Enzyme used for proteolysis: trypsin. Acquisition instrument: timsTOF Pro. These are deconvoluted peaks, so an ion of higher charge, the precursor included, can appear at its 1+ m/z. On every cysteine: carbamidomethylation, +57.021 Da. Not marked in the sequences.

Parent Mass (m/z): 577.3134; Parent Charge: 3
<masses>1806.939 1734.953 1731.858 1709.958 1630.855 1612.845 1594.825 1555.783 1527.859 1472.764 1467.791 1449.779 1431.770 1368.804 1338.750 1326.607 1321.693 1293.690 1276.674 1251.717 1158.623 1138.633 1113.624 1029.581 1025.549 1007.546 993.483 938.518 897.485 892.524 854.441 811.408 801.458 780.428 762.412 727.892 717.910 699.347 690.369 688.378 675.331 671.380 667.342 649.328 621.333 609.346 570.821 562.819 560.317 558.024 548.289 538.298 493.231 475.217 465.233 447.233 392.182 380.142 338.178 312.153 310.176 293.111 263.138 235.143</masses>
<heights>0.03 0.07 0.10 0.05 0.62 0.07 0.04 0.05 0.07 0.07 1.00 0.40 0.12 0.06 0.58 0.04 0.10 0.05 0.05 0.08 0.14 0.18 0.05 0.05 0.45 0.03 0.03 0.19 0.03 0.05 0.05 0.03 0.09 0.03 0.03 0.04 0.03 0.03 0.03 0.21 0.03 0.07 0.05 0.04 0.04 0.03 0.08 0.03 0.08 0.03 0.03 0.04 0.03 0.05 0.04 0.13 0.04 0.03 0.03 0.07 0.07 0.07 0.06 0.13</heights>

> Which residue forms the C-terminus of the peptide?
K = lysine.

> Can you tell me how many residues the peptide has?
Its length is 14 residues.

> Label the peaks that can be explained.
- 310.176: y2
- 447.233: y3
- 560.317: y4
- 688.378: y5
- 801.458: y6
- 938.518: y7
- 1025.549: y8
- 1138.633: y9
- 1251.717: y10
- 1338.750: y11
- 1467.791: y12
- 1630.855: y13
- 263.138: b2
- 392.182: b3
- 1007.546: y8-H2O
- 1449.779: y12-H2O
- 1612.845: y13-H2O
- 235.143: a2
- 293.111: internal YE
- 338.178: internal ISH
- 380.142: internal YES
- 493.231: internal YESL

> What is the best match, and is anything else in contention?
VYESLISHIQLHYK
Posterior probability: 99%

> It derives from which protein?
Tuberin (Tsc2, Q61037), residues 586 to 599.

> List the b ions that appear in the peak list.
b2 and b3.

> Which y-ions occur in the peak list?
y2, y3, y4, y5, y6, y7, y8, y9, y10, y11, y12 and y13.

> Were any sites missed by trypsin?
The peptide contains none.